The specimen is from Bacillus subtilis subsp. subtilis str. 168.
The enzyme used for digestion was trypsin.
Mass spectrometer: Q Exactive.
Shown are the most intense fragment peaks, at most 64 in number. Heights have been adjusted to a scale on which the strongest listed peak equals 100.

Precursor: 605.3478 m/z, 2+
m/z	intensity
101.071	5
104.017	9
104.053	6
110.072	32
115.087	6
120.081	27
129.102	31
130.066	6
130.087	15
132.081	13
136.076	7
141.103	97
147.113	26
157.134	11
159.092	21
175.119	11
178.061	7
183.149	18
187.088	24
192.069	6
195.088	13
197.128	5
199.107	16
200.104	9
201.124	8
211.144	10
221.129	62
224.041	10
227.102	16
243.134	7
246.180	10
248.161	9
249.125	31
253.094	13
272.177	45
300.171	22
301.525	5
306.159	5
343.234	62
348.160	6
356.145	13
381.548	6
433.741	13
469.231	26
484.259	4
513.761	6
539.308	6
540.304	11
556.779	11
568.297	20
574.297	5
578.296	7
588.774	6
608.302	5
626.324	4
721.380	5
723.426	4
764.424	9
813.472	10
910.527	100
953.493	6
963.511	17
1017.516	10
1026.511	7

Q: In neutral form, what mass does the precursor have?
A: 1208.681 Da, the result of (m/z minus 1.00728) times 2.

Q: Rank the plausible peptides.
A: LWPEELVPVK (99%)

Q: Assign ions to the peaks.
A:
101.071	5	unknown
104.017	9	unknown
104.053	6	unknown
110.072	32	unknown
115.087	6	unknown
120.081	27	unknown
129.102	31	y1-H2O
130.066	6	unknown
130.087	15	y1-NH3
132.081	13	unknown
136.076	7	unknown
141.103	97	unknown
147.113	26	y1
157.134	11	unknown
159.092	21	immonium W
175.119	11	unknown
178.061	7	unknown
183.149	18	unknown
187.088	24	unknown
192.069	6	unknown
195.088	13	unknown
197.128	5	unknown
199.107	16	unknown
200.104	9	unknown
201.124	8	unknown
211.144	10	unknown
221.129	62	unknown
224.041	10	unknown
227.102	16	unknown
243.134	7	unknown
246.180	10	y2
248.161	9	unknown
249.125	31	unknown
253.094	13	unknown
272.177	45	a2
300.171	22	b2
301.525	5	unknown
306.159	5	unknown
343.234	62	y3
348.160	6	unknown
356.145	13	PEE internal
381.548	6	unknown
433.741	13	unknown
469.231	26	PEEL internal
484.259	4	unknown
513.761	6	unknown
539.308	6	unknown
540.304	11	unknown
556.779	11	unknown
568.297	20	PEELV internal
574.297	5	unknown
578.296	7	unknown
588.774	6	unknown
608.302	5	unknown
626.324	4	unknown
721.380	5	unknown
723.426	4	unknown
764.424	9	unknown
813.472	10	y7
910.527	100	y8
953.493	6	unknown
963.511	17	unknown
1017.516	10	unknown
1026.511	7	unknown